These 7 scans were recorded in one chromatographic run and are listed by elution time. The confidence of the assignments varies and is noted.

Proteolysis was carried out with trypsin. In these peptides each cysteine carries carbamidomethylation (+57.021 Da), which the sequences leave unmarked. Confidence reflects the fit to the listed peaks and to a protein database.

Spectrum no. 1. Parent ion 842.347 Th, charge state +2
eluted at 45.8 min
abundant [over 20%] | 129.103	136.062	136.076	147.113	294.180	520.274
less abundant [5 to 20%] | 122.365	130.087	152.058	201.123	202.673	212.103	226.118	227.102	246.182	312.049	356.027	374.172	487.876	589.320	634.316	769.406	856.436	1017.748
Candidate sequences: unknown
Precursor neutral mass: 1682.679 Da

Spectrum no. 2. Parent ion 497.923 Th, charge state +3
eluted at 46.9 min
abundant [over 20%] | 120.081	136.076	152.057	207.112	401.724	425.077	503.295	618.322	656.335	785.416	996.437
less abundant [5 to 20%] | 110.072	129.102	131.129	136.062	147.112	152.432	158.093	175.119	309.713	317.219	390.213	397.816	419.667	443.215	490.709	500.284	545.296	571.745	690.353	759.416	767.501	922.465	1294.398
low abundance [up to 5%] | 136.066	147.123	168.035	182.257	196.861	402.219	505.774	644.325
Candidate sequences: {"ERELQFADLQSR": "85%"}
PTMs: none
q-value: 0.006
Precursor neutral mass: 1490.747 Da
Assigned peaks: 120.081 = immonium F, 618.322 = y5, 656.335 = b5, 503.295 = y4, 175.119 = y1, 158.093 = y1-NH3, 390.213 = y3

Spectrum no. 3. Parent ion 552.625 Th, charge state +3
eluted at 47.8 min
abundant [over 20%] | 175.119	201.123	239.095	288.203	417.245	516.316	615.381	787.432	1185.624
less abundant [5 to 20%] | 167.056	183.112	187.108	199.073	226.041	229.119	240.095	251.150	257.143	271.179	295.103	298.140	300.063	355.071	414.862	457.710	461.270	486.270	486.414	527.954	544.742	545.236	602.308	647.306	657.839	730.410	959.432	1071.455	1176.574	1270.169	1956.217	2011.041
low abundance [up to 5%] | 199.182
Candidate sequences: {"EVIEVDVDETVRPR": "65%"}
Precursor neutral mass: 1654.853 Da
Assigned peaks: 175.119 = y1, 1185.624 = y10, 201.123 = a2, 229.119 = b2, 657.839 = y11++, 486.270 = y8++

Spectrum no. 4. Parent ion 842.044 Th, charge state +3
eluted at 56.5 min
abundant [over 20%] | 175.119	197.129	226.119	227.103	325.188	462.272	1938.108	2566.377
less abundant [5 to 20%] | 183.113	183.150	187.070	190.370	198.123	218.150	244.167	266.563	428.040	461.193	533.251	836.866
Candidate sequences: no confident match
Precursor neutral mass: 2523.110 Da

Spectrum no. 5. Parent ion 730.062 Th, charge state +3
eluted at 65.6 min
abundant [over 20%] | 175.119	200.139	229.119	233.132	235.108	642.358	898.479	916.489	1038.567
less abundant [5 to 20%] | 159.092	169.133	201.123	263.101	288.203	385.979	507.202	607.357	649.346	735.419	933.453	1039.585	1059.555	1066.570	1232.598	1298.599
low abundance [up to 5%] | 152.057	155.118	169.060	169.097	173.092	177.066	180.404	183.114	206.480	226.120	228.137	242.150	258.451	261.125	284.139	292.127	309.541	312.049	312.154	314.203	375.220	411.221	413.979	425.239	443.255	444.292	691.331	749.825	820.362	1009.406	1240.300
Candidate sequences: {"M[Oxidation]IIGNIHNLQPWLPQELR": "40%"}
Precursor neutral mass: 2187.164 Da
Assigned peaks: 1038.567 = y8, 642.358 = y5, 233.132 = a2, 175.119 = y1, 159.092 = immonium W, 288.203 = y2, 261.125 = b2

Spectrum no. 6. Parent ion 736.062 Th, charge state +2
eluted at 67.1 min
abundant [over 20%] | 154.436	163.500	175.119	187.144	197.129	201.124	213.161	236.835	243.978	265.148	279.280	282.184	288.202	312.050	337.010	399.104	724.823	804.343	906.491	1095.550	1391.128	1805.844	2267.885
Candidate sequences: unidentified
Precursor neutral mass: 1470.109 Da

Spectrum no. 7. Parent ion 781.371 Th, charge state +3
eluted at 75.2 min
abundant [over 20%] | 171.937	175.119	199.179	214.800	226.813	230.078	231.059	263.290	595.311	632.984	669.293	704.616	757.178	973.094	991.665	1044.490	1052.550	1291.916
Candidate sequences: {"M[Oxidation]KDEEWNDIIETNLSSVFR": "60%"}
Precursor neutral mass: 2341.091 Da
Assigned peaks: 1052.550 = y9, 175.119 = y1, 595.311 = y5